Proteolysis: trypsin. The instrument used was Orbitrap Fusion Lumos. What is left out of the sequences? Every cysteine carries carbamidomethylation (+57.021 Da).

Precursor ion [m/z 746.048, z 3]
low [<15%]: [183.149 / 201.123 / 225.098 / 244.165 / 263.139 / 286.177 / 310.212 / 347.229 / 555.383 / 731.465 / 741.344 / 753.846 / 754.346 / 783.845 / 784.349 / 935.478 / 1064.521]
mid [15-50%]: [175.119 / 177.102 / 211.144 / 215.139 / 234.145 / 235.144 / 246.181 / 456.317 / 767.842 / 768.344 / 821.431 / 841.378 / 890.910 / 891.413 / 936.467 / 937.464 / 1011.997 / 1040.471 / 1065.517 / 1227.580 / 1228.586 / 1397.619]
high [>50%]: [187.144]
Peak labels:
- 246.181: y2
- 456.317: y4
- 555.383: y5
- 215.139: b2
- 286.177: b3
- 1040.471: b10
- 1397.619: b13
- 767.842: b14^2+
- 841.378: b15^2+
- 890.910: b16^2+
- 187.144: a2
- 310.212: int. VPL
- 768.344: b14^2+ iso1
- 891.413: b16^2+ iso1
Top candidate: TIAADHSTQDLEN(deam)HFVPLVK
Reliability: fairly confident, 85%
Next best: none in contention
Mods: deamidation on N13
Molecular formula: C99H154N26O33
Calculated mass: 2235.1172 Da
Share of listed intensity explained: 46%
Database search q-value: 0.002
Residues the ladder does not order: T1-I2, A4-D10, L11-N13, P17-L18, V19-K20